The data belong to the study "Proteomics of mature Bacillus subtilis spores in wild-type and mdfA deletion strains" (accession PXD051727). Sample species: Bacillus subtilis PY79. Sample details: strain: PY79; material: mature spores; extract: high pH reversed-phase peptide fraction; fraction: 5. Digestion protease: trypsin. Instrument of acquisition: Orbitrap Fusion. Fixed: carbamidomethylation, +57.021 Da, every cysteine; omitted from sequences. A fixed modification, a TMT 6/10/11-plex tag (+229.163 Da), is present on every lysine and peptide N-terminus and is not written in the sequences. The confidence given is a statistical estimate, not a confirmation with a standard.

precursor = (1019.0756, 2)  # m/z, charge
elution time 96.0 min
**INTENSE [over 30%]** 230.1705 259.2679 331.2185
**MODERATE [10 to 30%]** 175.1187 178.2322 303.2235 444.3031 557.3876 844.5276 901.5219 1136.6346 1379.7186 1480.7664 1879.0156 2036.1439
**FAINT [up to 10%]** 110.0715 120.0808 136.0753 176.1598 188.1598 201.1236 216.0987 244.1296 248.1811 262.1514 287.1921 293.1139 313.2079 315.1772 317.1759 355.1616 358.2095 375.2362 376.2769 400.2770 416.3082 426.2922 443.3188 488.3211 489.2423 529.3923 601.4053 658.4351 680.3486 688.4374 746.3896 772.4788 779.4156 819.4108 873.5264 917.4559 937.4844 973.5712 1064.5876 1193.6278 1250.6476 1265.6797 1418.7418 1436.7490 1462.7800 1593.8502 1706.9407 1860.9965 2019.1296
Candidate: TILTNEYEGVSLLLSR
Confidence: 99%
Mods: only the fixed ones | Elemental formula: C88[13C]4H154N21[15N]O29 | Mass error: +0.5 ppm | Bonds covered: 15 of 15 | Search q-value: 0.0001 | Protein's organism: Bacillus subtilis | Measured neutral mass: 2036.137 Da | Order taken from the database: none
Peaks accounted for: 136.0753 (Imm-Y), 175.1187 (y1+), 201.1236 (internal SL), 216.0987 (internal TN), 230.1705 (cleaved tag), 244.1296 (internal GVS), 262.1514 (y2+), 293.1139 (internal EY), 303.2235 (a1+), 331.2185 (b1+), 358.2095 (y3-NH3+), 375.2362 (y3+), 416.3082 (a2+), 426.2922 (b2-H2O+), 444.3031 (b2+), 488.3211 (y4+), 529.3923 (a3+), 557.3876 (b3+), 601.4053 (y5+), 658.4351 (b4+), 688.4374 (y6+), 772.4788 (b5+), 844.5276 (y8+), 873.5264 (a6+), 901.5219 (b6+), 973.5712 (y9+), 1064.5876 (b7+), 1136.6346 (y10+), 1193.6278 (b8+), 1250.6476 (b9+), 1265.6797 (y11+), 1379.7186 (y12+), 1418.7418 (b11-H2O+), 1436.7490 (b11+), 1480.7664 (y13+), 1593.8502 (y14+), 1706.9407 (y15+)